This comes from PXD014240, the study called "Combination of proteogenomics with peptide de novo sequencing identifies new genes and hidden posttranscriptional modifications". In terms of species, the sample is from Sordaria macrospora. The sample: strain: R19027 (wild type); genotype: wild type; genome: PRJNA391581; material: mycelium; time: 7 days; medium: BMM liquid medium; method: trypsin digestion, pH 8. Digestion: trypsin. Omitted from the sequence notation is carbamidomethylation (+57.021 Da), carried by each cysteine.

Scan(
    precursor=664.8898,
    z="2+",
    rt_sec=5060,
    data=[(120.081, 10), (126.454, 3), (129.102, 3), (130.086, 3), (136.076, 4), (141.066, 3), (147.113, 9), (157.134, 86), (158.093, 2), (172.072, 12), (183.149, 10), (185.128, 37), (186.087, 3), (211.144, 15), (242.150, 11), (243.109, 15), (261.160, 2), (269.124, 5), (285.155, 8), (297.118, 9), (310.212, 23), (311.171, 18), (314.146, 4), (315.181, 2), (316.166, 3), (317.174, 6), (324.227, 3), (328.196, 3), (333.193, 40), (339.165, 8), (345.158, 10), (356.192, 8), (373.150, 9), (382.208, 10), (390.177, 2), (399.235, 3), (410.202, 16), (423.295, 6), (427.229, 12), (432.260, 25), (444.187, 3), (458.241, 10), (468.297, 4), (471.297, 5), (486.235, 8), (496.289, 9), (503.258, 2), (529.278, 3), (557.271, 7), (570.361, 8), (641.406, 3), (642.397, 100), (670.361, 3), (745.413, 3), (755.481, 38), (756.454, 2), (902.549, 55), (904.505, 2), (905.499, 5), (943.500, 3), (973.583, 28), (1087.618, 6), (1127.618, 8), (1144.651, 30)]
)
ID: ALGNAFLPIVWK (very strong, 99%)
Modified residues: none; Precursor mass error: -0.1 ppm; Cleavages seen: 9 of 11; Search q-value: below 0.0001; From protein: E3 ubiquitin-protein ligase (SMACR_02955, A0A8S8ZUU7); Protein's organism: Sordaria macrospora
Fragment ions: Imm-F (120.081) | y1-H2O (129.102) | y1-NH3 (130.086) | y1 (147.113) | a2 (157.134) | internal NA-CO (158.093) | internal GN (172.072) | internal LP-CO (183.149) | b2 (185.128) | internal NA (186.087) | internal LP (211.144) | b3 (242.150) | internal GNA (243.109) | internal FL (261.160) | internal LGN (285.155) | internal PIV (310.212) | y2-H2O (315.181) | y2-NH3 (316.166) | internal LPI (324.227) | a4 (328.196) | y2 (333.193) | b4-NH3 (339.165) | b4 (356.192) | internal GNAF (390.177) | a5 (399.235) | b5-NH3 (410.202) | internal LPIV (423.295) | b5 (427.229) | y3 (432.260) | internal FLPI (471.297) | internal PIVW (496.289) | b6-NH3 (557.271) | y5 (642.397) | b7-NH3 (670.361) | y6 (755.481) | y7 (902.549) | y8 (973.583) | y10-NH3 (1127.618) | y10 (1144.651)